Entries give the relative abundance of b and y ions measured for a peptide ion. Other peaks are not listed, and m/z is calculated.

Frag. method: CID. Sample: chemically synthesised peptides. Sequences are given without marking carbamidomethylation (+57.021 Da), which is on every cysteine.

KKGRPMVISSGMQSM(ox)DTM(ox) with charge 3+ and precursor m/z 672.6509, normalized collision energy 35
267.1009 : 10.0 = y2
382.1279 : 5.0 = y3
399.2444 : 8.0 = b7(2+)
455.7864 : 21.0 = b8(2+)
470.3198 : 2.0 = b4
499.3024 : 12.0 = b9(2+)
529.1633 : 5.0 = y4
542.8184 : 8.0 = b10(2+)
567.3726 : 3.0 = b5
571.3292 : 7.0 = b11(2+)
616.1953 : 13.0 = y5
636.8494 : 24.0 = b12(2+)
698.4130 : 1.0 = b6
700.8787 : 56.0 = b13(2+)
744.2538 : 23.0 = y6
797.4814 : 2.0 = b7
817.9124 : 43.0 = b15(2+)
851.8670 : 3.0 = y15(2+)
875.2944 : 76.0 = y7
880.3777 : 4.0 = y16(2+)
910.5655 : 2.0 = b8
925.9497 : 100.0 = b17(2+)
932.3158 : 3.0 = y8
944.4252 : 7.0 = y17(2+)
1019.3478 : 3.0 = y9
1106.3799 : 4.0 = y10
1219.4640 : 2.0 = y11

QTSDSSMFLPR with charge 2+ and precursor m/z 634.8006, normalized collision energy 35
230.1135 : 8.0 = b2
272.1717 : 100.0 = y2
317.1456 : 1.0 = b3
375.7020 : 55.0 = y6(2+)
385.2558 : 91.0 = y3
419.2180 : 2.0 = y7(2+)
432.1725 : 4.0 = b4
519.2045 : 5.0 = b5
520.2475 : 37.0 = y9(2+)
532.3242 : 61.0 = y4
570.7713 : 26.0 = y10(2+)
606.2366 : 18.0 = b6
663.3647 : 34.0 = y5
737.2770 : 4.0 = b7
750.3967 : 24.0 = y6
837.4287 : 25.0 = y7
884.3455 : 8.0 = b8
952.4557 : 8.0 = y8
997.4295 : 18.0 = b9
1039.4877 : 38.0 = y9
1094.4823 : 2.0 = b10
1140.5354 : 3.0 = y10

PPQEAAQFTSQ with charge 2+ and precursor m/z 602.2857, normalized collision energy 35
234.1084 : 36.5 = y2
323.1714 : 4.2 = b3
335.1561 : 21.9 = y3
452.2140 : 5.2 = b4
482.2245 : 53.1 = y4
523.2511 : 26.0 = b5
594.2882 : 100.0 = b6
610.2831 : 27.1 = y5
681.3203 : 28.1 = y6
722.3468 : 62.5 = b7
752.3574 : 5.2 = y7
869.4152 : 49.0 = b8
881.4000 : 3.1 = y8
970.4629 : 83.3 = b9
1057.4949 : 85.4 = b10

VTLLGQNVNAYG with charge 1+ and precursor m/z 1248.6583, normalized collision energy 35
612.3715 : 4.0 = b6
637.2940 : 2.0 = y6
726.4145 : 10.0 = b7
765.3526 : 3.0 = y7
822.3741 : 10.0 = y8
825.4828 : 31.0 = b8
935.4581 : 12.0 = y9
939.5258 : 16.0 = b9
1010.5629 : 82.0 = b10
1048.5422 : 13.0 = y10
1173.6262 : 100.0 = b11

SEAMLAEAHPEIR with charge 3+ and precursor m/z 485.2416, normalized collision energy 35
217.0819 : 20.0 = b2
288.1190 : 11.0 = b3
326.1823 : 1.0 = y5(2+)
361.7008 : 4.0 = y6(2+)
417.2456 : 1.0 = y3
419.1595 : 4.0 = b4
426.2221 : 6.0 = y7(2+)
461.7407 : 28.0 = y8(2+)
470.7133 : 2.0 = b9(2+)
514.2984 : 5.0 = y4
518.2827 : 36.0 = y9(2+)
532.2435 : 4.0 = b5
583.8030 : 22.0 = y10(2+)
603.2807 : 1.0 = b6
619.3215 : 100.0 = y11(2+)
683.8428 : 2.0 = y12(2+)

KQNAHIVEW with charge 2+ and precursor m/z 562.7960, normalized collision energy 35
205.0972 : 10.0 = y1
290.1535 : 2.0 = b5(2+)
334.1397 : 9.0 = y2
342.1792 : 2.0 = y5(2+)
346.6956 : 7.0 = b6(2+)
396.2298 : 13.0 = b7(2+)
433.2082 : 5.0 = y3
434.7192 : 1.0 = y7(2+)
442.2408 : 3.0 = b4
460.7511 : 100.0 = b8(2+)
498.7485 : 1.0 = y8(2+)
546.2922 : 4.0 = y4
579.2997 : 12.0 = b5
683.3511 : 6.0 = y5
692.3839 : 24.0 = b6
754.3882 : 1.0 = y6
791.4523 : 59.0 = b7
868.4312 : 2.0 = y7
920.4948 : 17.0 = b8
996.4897 : 4.0 = y8

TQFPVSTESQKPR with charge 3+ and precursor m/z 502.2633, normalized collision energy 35
230.1135 : 14.0 = b2
377.1819 : 7.0 = b3
466.7434 : 2.0 = y8(2+)
564.8040 : 44.0 = y10(2+)
638.3383 : 100.0 = y11(2+)

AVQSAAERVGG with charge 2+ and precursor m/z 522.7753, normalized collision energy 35
171.1128 : 5.0 = b2
232.1292 : 7.0 = y3
294.6586 : 2.0 = y6(2+)
299.1714 : 13.0 = b3
330.1772 : 1.0 = y7(2+)
373.6932 : 1.0 = y8(2+)
386.2034 : 9.0 = b4
388.2303 : 18.0 = y4
407.2143 : 57.0 = b8(2+)
437.7225 : 62.0 = y9(2+)
456.7485 : 58.0 = b9(2+)
457.2405 : 47.0 = b5
485.2592 : 100.0 = b10(2+)
487.2567 : 9.0 = y10(2+)
517.2729 : 15.0 = y5
528.2776 : 2.0 = b6
588.3100 : 92.0 = y6
657.3203 : 11.0 = b7
659.3471 : 20.0 = y7
746.3792 : 39.0 = y8
813.4213 : 29.0 = b8
874.4377 : 8.0 = y9
912.4897 : 26.0 = b9

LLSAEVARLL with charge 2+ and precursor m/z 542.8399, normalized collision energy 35
227.1754 : 30.0 = b2
245.1860 : 26.0 = y2
314.2074 : 8.0 = b3
350.7213 : 1.0 = y6(2+)
385.2445 : 6.0 = b4
386.2398 : 2.0 = y7(2+)
401.2871 : 35.0 = y3
420.7505 : 70.0 = b8(2+)
429.7558 : 14.0 = y8(2+)
472.3242 : 48.0 = y4
477.2926 : 82.0 = b9(2+)
486.2979 : 74.0 = y9(2+)
514.2871 : 44.0 = b5
571.3926 : 38.0 = y5
613.3555 : 21.0 = b6
684.3926 : 13.0 = b7
700.4352 : 29.0 = y6
771.4723 : 14.0 = y7
840.4938 : 61.0 = b8
858.5043 : 100.0 = y8
953.5778 : 23.0 = b9
971.5884 : 6.0 = y9

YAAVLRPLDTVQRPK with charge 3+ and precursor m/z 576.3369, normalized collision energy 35
235.1077 : 9.0 = b2
306.1448 : 6.0 = b3
364.7243 : 5.0 = y6(2+)
400.2667 : 1.0 = y3
405.2133 : 2.0 = b4
442.7713 : 2.0 = b8(2+)
527.3062 : 2.0 = y9(2+)
528.3253 : 6.0 = y4
550.8086 : 2.0 = b10(2+)
605.3568 : 7.0 = y10(2+)
627.3937 : 1.0 = y5
661.8988 : 35.0 = y11(2+)
674.3984 : 2.0 = b6
711.4330 : 24.0 = y12(2+)
728.4413 : 3.0 = y6
742.4226 : 3.0 = b13(2+)
746.9515 : 100.0 = y13(2+)
782.4701 : 18.0 = y14(2+)
999.5622 : 3.0 = b9

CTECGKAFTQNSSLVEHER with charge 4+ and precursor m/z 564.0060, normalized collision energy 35
175.1190 : 2.2 = y1
221.1139 : 4.3 = y3(2+)
262.0856 : 8.7 = b2
285.6352 : 2.2 = y4(2+)
304.1616 : 6.5 = y2
335.1694 : 8.7 = y5(2+)
391.1282 : 6.5 = b3
391.7114 : 10.9 = y6(2+)
404.1598 : 4.3 = b7(2+)
433.8811 : 8.7 = y11(3+)
435.2274 : 10.9 = y7(2+)
441.2205 : 23.9 = y3
477.6940 : 8.7 = b8(2+)
478.7434 : 21.7 = y8(2+)
482.9039 : 4.3 = y12(3+)
506.5829 : 6.5 = y13(3+)
528.2179 : 13.0 = b9(2+)
535.7649 : 34.8 = y9(2+)
549.2812 : 8.7 = y14(3+)
570.2631 : 23.9 = y4
592.2472 : 10.9 = b10(2+)
599.7942 : 17.4 = y10(2+)
608.1803 : 2.2 = b5
621.6320 : 52.2 = y16(3+)
649.2686 : 8.7 = b11(2+)
650.3180 : 50.0 = y11(2+)
664.6462 : 100.0 = y17(3+)
669.3315 : 37.0 = y5
692.7847 : 23.9 = b12(2+)
698.3287 : 23.9 = y18(3+)
723.8522 : 21.7 = y12(2+)
736.2753 : 8.7 = b6
759.3708 : 21.7 = y13(2+)
782.4155 : 15.2 = y6
792.8427 : 2.2 = b14(2+)
807.3124 : 4.3 = b7
851.9290 : 2.2 = y15(2+)
869.4476 : 10.9 = y7
954.3808 : 4.3 = b8
956.4796 : 4.3 = y8
1070.5225 : 2.2 = y9

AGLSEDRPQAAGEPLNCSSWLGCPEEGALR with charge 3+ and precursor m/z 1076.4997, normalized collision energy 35
416.2616 : 4.0 = y4
458.2245 : 1.0 = b5
494.7295 : 2.0 = y9(2+)
545.3042 : 4.0 = y5
548.7727 : 3.0 = b11(2+)
551.2715 : 2.0 = y10(2+)
573.2515 : 2.0 = b6
641.8047 : 3.0 = b13(2+)
644.3112 : 3.0 = y11(2+)
674.3468 : 2.0 = y6
687.8271 : 3.0 = y12(2+)
690.3311 : 6.0 = b14(2+)
729.3526 : 8.0 = b7
731.3432 : 2.0 = y13(2+)
746.8732 : 4.0 = b15(2+)
771.3995 : 55.0 = y7
803.8947 : 3.0 = b16(2+)
811.3585 : 5.0 = y14(2+)
826.4053 : 5.0 = b8
868.3799 : 7.0 = y15(2+)
883.9100 : 13.0 = b17(2+)
924.9220 : 2.0 = y16(2+)
927.4260 : 10.0 = b18(2+)
931.4302 : 19.0 = y8
954.4639 : 12.0 = b9
970.9420 : 9.0 = b19(2+)
973.4484 : 100.0 = y17(2+)
988.4517 : 92.0 = y9
1025.5011 : 12.0 = b10
1037.9697 : 10.0 = y18(2+)
1063.9817 : 19.0 = b20(2+)
1066.4805 : 3.0 = y19(2+)
1096.5382 : 16.0 = b11
1101.5358 : 34.0 = y10
1120.5237 : 40.0 = b21(2+)
1137.5176 : 8.0 = y21(2+)
1149.0344 : 8.0 = b22(2+)
1153.5596 : 4.0 = b12
1201.5469 : 3.0 = y22(2+)
1229.0497 : 36.0 = b23(2+)
1250.0732 : 15.0 = y23(2+)
1277.5760 : 2.0 = b24(2+)
1282.6022 : 62.0 = b13
1287.6150 : 16.0 = y11
1328.1238 : 5.0 = y24(2+)
1342.0974 : 3.0 = b25(2+)
1374.6471 : 12.0 = y12
1379.6550 : 2.0 = b14
1385.6372 : 10.0 = y25(2+)
1406.6187 : 7.0 = b26(2+)
1435.1294 : 4.0 = b27(2+)
1450.1586 : 5.0 = y26(2+)
1461.6791 : 11.0 = y13
1470.6479 : 5.0 = b28(2+)
1492.7390 : 7.0 = b15
1493.6746 : 8.0 = y27(2+)
1527.1901 : 3.0 = b29(2+)
1550.2166 : 1.0 = y28(2+)
1606.7820 : 4.0 = b16
1621.7097 : 6.0 = y14
1735.7527 : 3.0 = y15
1766.8126 : 2.0 = b17
1853.8446 : 1.0 = b18
1945.8895 : 2.0 = y17

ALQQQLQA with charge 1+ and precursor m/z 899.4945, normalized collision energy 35
313.1870 : 2.0 = b3
441.2456 : 8.0 = b4
459.2562 : 6.0 = y4
569.3042 : 32.0 = b5
587.3148 : 8.0 = y5
682.3882 : 100.0 = b6
715.3734 : 10.0 = y6
810.4468 : 85.0 = b7

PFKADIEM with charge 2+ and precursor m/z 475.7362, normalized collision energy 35
150.0583 : 33.0 = y1
222.6339 : 2.0 = b4(2+)
245.1284 : 20.0 = b2
279.1009 : 13.0 = y2
280.1474 : 3.0 = b5(2+)
336.6894 : 12.0 = b6(2+)
353.6756 : 2.0 = y6(2+)
373.2234 : 14.0 = b3
392.1850 : 32.0 = y3
401.2107 : 88.0 = b7(2+)
427.2098 : 4.0 = y7(2+)
444.2605 : 16.0 = b4
507.2119 : 3.0 = y4
559.2875 : 30.0 = b5
578.2490 : 5.0 = y5
672.3715 : 65.0 = b6
706.3440 : 65.0 = y6
801.4141 : 100.0 = b7
853.4124 : 32.0 = y7